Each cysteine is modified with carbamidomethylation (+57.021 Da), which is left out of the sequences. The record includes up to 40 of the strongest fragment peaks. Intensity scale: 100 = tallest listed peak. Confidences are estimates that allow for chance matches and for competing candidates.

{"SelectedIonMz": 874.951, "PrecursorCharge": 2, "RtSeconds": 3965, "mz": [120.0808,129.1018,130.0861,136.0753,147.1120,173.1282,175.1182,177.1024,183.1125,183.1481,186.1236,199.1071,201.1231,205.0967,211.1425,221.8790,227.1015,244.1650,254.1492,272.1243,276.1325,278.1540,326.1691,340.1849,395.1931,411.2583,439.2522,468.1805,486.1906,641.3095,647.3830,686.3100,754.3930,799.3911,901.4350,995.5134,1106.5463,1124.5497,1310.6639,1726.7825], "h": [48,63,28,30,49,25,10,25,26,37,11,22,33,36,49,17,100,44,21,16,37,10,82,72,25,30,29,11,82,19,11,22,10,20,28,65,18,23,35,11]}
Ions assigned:
a2: 183.1481
b2: 211.1425
int. PEV: 326.1691
b3: 340.1849
a4: 411.2583
b4: 439.2522
y4-18: 468.1805
y4: 486.1906
int. PEVSVE: 641.3095
int. PVLTVH: 647.3830
y6: 686.3100
b7: 754.3930
y7: 799.3911
y9: 995.5134
y10-18: 1106.5463
y10: 1124.5497
y12: 1310.6639
Rank 1: LPEVSVEPVLTVHSEN (high)
Modifications: none
Elemental formula: C77H125N19O27
Cleavages seen: 8 of 15
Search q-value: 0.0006
Protein: Pinin (Pnn, O35691)
Location: 545-560
Protein's organism: Mus musculus
Precursor neutral mass: 1747.887 Da

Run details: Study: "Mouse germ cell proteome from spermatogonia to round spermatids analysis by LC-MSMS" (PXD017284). The origin of the sample is Mus musculus. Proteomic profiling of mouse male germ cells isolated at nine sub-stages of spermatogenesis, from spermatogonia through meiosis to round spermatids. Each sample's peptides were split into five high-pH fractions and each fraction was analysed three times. Conditions of this sample: material: male germ cells; fraction: fraction 1. Peptides were produced with trypsin as the protease. Instrument: Q Exactive HF, HCD.